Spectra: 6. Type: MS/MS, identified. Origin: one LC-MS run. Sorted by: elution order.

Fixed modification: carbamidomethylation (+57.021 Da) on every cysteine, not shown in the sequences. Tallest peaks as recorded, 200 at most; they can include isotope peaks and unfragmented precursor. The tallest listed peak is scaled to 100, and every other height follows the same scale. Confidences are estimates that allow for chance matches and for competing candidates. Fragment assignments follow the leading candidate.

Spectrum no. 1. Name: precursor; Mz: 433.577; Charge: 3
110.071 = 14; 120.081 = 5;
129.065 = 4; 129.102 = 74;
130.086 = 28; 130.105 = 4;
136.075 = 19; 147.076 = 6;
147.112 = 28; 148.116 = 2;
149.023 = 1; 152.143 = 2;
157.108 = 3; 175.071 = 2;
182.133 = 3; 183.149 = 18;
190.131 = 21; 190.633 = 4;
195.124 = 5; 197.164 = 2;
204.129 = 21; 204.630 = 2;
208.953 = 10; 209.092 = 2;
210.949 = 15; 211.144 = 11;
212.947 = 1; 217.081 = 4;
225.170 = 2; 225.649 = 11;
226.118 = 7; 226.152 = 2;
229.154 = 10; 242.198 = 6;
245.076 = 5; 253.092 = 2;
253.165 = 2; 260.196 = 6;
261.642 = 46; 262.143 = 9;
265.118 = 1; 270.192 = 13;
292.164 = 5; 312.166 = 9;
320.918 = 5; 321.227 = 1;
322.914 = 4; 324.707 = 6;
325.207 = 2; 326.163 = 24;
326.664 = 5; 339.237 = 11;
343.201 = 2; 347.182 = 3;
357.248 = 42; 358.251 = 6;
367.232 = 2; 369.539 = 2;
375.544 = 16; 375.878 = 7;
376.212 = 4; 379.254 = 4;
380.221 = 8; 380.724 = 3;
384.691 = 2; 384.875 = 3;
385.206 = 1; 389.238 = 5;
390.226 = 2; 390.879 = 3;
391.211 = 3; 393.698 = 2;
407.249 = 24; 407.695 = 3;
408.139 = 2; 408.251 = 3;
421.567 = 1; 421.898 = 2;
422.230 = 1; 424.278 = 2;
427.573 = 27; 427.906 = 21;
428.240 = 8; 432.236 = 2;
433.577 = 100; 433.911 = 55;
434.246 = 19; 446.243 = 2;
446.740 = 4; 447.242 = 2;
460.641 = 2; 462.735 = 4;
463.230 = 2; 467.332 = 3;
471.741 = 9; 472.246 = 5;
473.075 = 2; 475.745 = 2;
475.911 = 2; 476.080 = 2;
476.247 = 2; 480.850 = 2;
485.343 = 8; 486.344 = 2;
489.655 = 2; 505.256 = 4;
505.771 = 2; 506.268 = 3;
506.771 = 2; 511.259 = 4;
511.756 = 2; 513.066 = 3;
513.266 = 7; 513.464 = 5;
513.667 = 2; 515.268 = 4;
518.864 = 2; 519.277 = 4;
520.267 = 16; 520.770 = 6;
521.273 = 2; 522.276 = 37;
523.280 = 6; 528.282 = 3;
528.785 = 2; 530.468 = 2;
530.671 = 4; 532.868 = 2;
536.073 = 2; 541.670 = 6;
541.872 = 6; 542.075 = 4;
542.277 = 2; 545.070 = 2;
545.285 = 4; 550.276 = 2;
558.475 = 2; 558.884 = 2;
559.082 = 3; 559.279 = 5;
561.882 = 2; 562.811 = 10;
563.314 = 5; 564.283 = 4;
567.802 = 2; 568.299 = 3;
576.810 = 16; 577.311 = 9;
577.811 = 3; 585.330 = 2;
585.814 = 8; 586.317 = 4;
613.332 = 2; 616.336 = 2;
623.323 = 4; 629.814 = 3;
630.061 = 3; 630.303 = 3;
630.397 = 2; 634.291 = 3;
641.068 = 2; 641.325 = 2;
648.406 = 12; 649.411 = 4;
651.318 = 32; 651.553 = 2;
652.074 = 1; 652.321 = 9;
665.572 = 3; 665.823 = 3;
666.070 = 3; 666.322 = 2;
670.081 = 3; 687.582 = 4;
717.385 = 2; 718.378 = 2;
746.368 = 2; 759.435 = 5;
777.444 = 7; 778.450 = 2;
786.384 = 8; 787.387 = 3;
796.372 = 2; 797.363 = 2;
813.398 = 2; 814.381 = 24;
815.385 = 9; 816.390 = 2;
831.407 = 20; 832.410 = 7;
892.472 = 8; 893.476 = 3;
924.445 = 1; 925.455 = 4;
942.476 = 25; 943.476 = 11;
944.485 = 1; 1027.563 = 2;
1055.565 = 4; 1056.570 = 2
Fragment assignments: precursor³⁺ 433.58, y1-H2O 129.10, precursor³⁺+i 433.91, b4²⁺ 261.64, y3 357.25, b4 522.28, b5 651.32, y1 147.11, y1-NH3 130.09, precursor-H2O³⁺ 427.57, b7 942.48, b6 814.38, b5²⁺ 326.16, b3 407.25, b3²⁺ 204.13, precursor-H2O³⁺+i 427.91, immonium Y 136.08, precursor³⁺+2i 434.25, int(PL-CO) 183.15, b8²⁺ 520.27, b9²⁺ 576.81, immonium H 110.07, b2 270.19, y5 648.41, y3-H2O 339.24, int(PL) 211.14, b7+i 943.48, y9-H2O²⁺ 562.81, b7²⁺ 471.74, b5+i 652.32, b9²⁺+i 577.31, b4²⁺+i 262.14, b6+i 815.39, a6 786.38, y4 485.34, precursor-H2O³⁺+2i 428.24, y6-H2O²⁺ 380.22, y7 892.47, y6 777.44, b8²⁺+i 520.77, y5²⁺ 324.71, y2 260.20, a2 242.20, b4+i 523.28, y3+i 358.25, y9-H2O²⁺+i 563.31, int(YK) 292.16, b3-H2O²⁺ 195.12, int(DE) 245.08, b3-H2O 389.24, b7²⁺+i 472.25, b5²⁺+i 326.66, y6-H2O 759.44, y7²⁺ 446.74, b8-H2O²⁺ 511.26, b7-H2O²⁺ 462.74, y5+i 649.41, y8²⁺ 515.27, int(DE-CO) 217.08, a3 379.25, y1-H2O+i 130.11, b7-NH3 925.46, a5 623.32, b9²⁺+2i 577.81, b9-NH3²⁺ 568.30, b5-NH3 634.29, y8-H2O²⁺ 506.27, y6-H2O²⁺+i 380.72, b3+i 408.25, y7+i 893.48, b6²⁺ 407.70, y4-H2O 467.33, a6+i 787.39, y7²⁺+i 447.24, b6-H2O 796.37, int(KP) 226.15, int(DEY) 408.14, b3²⁺+i 204.63, y6+i 778.45, b8²⁺+2i 521.27, y8-H2O²⁺+i 506.77, b7-NH3²⁺ 463.23, b3-NH3 390.23, b9-H2O²⁺ 567.80, y1+i 148.12, y4+i 486.34, int(HD) 253.09, b6+2i 816.39, b8-H2O²⁺+i 511.76, y5²⁺+i 325.21, b2-NH3 253.17, b7+2i 944.49
Top candidate: RLHDEYKPLK, near certain
Molecular formula: C59H95N17O16
Precursor neutral mass: 1297.709 Da

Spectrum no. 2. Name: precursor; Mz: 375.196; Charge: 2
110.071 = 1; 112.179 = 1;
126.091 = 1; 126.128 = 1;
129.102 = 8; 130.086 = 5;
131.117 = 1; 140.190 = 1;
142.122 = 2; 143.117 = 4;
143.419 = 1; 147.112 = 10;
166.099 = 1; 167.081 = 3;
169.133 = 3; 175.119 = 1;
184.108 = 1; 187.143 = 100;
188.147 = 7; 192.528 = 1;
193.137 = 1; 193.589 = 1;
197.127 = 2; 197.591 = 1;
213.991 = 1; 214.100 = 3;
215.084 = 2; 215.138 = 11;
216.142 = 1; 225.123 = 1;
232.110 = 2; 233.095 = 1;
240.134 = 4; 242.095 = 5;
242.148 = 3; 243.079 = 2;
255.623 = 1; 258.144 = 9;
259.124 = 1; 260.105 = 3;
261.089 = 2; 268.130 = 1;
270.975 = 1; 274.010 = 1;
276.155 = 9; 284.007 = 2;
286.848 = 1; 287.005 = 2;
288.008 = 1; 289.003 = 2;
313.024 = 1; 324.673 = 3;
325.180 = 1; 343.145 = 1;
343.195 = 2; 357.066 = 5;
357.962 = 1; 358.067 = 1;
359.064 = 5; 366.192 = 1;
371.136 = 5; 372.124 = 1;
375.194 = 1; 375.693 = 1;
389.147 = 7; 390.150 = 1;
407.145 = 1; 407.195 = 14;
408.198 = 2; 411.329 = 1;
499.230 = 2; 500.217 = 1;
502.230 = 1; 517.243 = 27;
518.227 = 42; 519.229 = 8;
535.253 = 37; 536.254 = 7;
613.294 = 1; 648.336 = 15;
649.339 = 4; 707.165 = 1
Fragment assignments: a2 187.14, y4-NH3 518.23, y4 535.25, y4-H2O 517.24, y5 648.34, y3 407.20, b2 215.14, y1 147.11, y2-H2O 258.14, y2 276.16, y4-NH3+i 519.23, y1-H2O 129.10, int(QME) 389.15, a2+i 188.15, y4+i 536.25, y1-NH3 130.09, int(QME-H2O) 371.14, y5+i 649.34, int(LQ) 242.15, y5²⁺ 324.67, int(QM) 260.11, int(ME-H2O) 243.08, b3 343.20, int(ME) 261.09, b2-H2O 197.13, int(QM-CO) 232.11, y3+i 408.20, int(LQME) 502.23, precursor-H2O²⁺ 366.19, b2+i 216.14, int(QME)+i 390.15, int(ME-CO) 233.10, precursor²⁺ 375.19, y4²⁺ 268.13, precursor²⁺+i 375.69
Top candidate: TLQMEK, near certain
Molecular formula: C31H56N8O11S
Precursor neutral mass: 748.377 Da

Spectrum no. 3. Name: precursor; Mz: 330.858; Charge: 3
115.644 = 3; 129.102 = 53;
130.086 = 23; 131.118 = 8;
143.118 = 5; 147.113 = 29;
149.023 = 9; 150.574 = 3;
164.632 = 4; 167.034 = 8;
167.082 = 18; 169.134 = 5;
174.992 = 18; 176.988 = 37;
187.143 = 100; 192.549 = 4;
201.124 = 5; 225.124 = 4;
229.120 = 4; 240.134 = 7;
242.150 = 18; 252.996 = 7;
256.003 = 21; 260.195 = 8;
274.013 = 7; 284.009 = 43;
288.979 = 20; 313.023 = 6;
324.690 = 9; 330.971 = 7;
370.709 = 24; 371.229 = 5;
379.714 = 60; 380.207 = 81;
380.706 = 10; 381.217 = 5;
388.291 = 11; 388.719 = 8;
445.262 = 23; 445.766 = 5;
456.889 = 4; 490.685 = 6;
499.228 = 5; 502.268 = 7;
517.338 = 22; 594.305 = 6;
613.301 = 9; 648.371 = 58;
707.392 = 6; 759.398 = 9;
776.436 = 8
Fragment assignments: a2 187.14, y6-NH3²⁺ 380.21, y6-H2O²⁺ 379.71, y5 648.37, y1-H2O 129.10, y1 147.11, y1-NH3 130.09, y7²⁺ 445.26, y4 517.34, int(LQ) 242.15, y3 388.29, y6-NH3²⁺+i 380.71, y5²⁺ 324.69, y6-NH3 759.40, y2 260.20, y6²⁺ 388.72, y6 776.44, int(MEKI) 502.27, y7²⁺+i 445.77, int(EKI) 371.23
Top candidate: TLQMEKIK, near certain
Molecular formula: C43H79N11O13S
Precursor neutral mass: 989.552 Da

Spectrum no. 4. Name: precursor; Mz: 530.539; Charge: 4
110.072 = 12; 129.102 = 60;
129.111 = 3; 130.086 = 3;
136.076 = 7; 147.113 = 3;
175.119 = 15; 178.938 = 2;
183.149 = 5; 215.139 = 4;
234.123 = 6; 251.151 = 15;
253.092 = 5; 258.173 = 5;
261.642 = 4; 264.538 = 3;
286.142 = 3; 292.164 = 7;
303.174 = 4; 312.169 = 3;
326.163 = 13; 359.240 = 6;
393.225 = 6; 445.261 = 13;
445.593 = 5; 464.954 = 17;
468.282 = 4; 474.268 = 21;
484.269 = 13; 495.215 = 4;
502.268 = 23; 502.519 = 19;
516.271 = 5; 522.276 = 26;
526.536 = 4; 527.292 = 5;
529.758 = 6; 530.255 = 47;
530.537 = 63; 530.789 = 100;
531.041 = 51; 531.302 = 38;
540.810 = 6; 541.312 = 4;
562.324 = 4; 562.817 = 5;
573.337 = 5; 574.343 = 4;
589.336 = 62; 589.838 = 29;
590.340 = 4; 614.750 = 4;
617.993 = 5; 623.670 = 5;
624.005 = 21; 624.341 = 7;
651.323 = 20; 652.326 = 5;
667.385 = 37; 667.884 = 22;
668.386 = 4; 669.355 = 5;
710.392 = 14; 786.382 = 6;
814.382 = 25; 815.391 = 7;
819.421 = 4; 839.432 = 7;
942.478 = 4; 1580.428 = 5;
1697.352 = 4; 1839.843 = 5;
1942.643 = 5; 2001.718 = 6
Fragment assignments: precursor⁴⁺+i 530.79, precursor⁴⁺ 530.54, y10²⁺ 589.34, precursor⁴⁺+2i 531.04, y10²⁺+i 589.84, b4 522.28, b6 814.38, y4 474.27, b5 651.32, int(LH) 251.15, y1 175.12, y6 710.39, b5²⁺ 326.16, y8²⁺ 484.27, immonium H 110.07, int(YK) 292.16, immonium Y 136.08, b6+i 815.39, y7 839.43, y3 359.24, y9²⁺ 540.81, y10³⁺ 393.23, y5 573.34, b5+i 652.33, int(HD) 253.09, b12³⁺ 516.27, b4²⁺ 261.64, y10²⁺+2i 590.34, b7 942.48, y9²⁺+i 541.31, y5+i 574.34, int(PLKE) 468.28
Top candidate: RLHDEYKPLKEHVDALR, near certain
Molecular formula: C94H151N29O27
Precursor neutral mass: 2118.127 Da

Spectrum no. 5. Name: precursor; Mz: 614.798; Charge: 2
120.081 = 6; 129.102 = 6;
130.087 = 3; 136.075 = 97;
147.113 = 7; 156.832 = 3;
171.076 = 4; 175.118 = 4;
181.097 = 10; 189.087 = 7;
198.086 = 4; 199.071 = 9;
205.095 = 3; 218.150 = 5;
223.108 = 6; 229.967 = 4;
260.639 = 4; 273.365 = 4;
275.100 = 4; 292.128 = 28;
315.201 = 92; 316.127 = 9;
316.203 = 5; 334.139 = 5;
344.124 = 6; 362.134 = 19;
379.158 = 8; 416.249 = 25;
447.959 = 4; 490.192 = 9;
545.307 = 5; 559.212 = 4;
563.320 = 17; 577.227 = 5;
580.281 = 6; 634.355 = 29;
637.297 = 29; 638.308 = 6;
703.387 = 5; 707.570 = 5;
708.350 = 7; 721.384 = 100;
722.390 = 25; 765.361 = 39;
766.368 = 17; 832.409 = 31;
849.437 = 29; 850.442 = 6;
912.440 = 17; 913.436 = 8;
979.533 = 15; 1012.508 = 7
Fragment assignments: y7 721.38, immonium Y 136.08, y3 315.20, y8-NH3 832.41, y8 849.44, y6 634.36, int(YQ) 292.13, y4 416.25, y7+i 722.39, b3-H2O 362.13, y5 563.32, b2-H2O 199.07, b4-H2O 490.19, int(SYQ) 379.16, y1 147.11, y9 1012.51, a2 189.09, immonium F 120.08, y8+i 850.44, y1-H2O 129.10, y5-H2O 545.31, y7-H2O 703.39, b5-H2O 577.23, y3+i 316.20, y2 218.15, y1-NH3 130.09
Top candidate: ESYQSAFTPAK, very likely
Molecular formula: C55H81N13O19
Precursor neutral mass: 1227.581 Da

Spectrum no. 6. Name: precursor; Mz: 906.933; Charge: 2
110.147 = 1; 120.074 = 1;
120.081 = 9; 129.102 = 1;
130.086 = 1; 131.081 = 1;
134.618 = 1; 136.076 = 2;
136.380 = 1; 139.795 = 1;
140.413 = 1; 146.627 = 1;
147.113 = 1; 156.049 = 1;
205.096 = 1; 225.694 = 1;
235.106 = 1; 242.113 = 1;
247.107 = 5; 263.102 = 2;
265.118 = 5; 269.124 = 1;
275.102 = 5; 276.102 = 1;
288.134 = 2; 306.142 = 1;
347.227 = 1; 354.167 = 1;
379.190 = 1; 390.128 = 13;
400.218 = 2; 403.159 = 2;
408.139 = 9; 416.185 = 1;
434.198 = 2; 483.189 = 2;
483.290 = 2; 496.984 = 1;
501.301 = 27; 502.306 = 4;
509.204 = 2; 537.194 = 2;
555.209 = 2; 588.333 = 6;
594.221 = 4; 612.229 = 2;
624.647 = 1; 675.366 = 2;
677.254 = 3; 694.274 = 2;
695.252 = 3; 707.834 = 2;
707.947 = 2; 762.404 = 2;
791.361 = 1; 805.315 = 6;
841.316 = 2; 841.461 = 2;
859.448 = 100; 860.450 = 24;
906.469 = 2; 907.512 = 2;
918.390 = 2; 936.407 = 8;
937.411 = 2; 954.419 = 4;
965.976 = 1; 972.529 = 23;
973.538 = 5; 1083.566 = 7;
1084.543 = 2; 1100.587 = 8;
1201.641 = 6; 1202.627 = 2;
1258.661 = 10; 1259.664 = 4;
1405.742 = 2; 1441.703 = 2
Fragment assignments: y9 859.45, y5 501.30, y9+i 860.45, y10 972.53, b3-H2O 390.13, y13 1258.66, b3 408.14, immonium F 120.08, y11 1100.59, b8-H2O 936.41, y11-NH3 1083.57, y12 1201.64, y6 588.33, a2 265.12, y10+i 973.54, b2-H2O 275.10, b8 954.42, b5-H2O 594.22, y5+i 502.31, y13+i 1259.66, y14 1405.74, int(DF) 263.10, immonium Y 136.08, y7 675.37, b4-H2O 537.19, int(FGT-H2O) 288.13, b8-H2O+i 937.41, y5-H2O 483.29, b5 612.23, y8 762.40, int(YDFG) 483.19, int(GTQL) 400.22, b4 555.21, y3 347.23, int(FG) 205.10, int(DF-CO) 235.11, b2-H2O+i 276.10, int(SPG) 242.11, int(FGT) 306.14, y1 147.11, y1-NH3 130.09, y1-H2O 129.10
Top candidate: EYDFGTQLPSSSPGSLK, near certain
Molecular formula: C80H121N19O29
Precursor neutral mass: 1811.851 Da

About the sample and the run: The sample was obtained from Homo sapiens. Proteins were digested with trypsin. MS/MS fragmentation: HCD.